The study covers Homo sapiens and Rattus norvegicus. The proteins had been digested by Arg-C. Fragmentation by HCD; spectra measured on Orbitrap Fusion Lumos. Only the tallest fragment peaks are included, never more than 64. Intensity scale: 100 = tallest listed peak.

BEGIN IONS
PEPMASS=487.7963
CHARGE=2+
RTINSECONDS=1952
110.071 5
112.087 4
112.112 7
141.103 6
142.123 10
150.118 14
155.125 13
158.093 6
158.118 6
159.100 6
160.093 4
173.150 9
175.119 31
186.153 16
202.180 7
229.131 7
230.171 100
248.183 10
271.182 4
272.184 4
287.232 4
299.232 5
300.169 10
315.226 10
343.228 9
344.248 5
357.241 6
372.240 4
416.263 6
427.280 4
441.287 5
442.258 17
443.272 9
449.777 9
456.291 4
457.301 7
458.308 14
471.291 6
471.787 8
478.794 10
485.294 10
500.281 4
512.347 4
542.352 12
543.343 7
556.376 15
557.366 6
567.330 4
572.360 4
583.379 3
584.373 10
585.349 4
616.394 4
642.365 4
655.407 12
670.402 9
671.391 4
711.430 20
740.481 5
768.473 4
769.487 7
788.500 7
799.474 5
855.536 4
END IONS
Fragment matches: nothing assigned
Interpretation: not identified
Observed mass: 973.578 Da